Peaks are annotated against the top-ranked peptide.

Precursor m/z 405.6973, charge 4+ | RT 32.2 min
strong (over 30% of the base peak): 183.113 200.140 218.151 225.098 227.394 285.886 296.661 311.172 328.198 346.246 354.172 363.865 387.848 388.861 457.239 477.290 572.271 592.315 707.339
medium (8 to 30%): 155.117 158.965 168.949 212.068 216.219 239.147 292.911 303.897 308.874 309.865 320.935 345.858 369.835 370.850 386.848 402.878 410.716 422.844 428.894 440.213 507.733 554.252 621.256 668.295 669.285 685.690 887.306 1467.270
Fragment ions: b2-NH3 183.113; b2 200.140; y2 218.151; y4²⁺ 239.147; y5²⁺ 296.661; b3-NH3 311.172; b3 328.198; y3 346.246; y6²⁺ 354.172; y7²⁺ 410.716; b4-NH3 440.213; b4 457.239; y4 477.290; b5-H2O 554.252; b5 572.271; y5 592.315; b6-H2O 668.295; b6-NH3 669.285; y6 707.339
Top candidate: KAQEDNNLDDMKAK
Estimated probability: 99%
Runners-up: none close
Modifications: none | Chemical formula: C65H110N20O26S | Error: -1.2 ppm | Share of listed intensity explained: 53% | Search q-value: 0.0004 | Protein's organism: Streptococcus pneumoniae | Residues whose order the peaks leave open: K1-A2, A13-K14

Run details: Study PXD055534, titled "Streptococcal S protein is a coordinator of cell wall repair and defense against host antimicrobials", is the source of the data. Organism(s): Streptococcus pneumoniae D39. Sample conditions: strain: D39; material: cell lysate; medium: C+Y medium; time: exponential phase (OD600 0.2); extract: GFP-Trap pull-down. Digestion of the proteins employed trypsin. For these measurements the instrument was Orbitrap Exploris 480.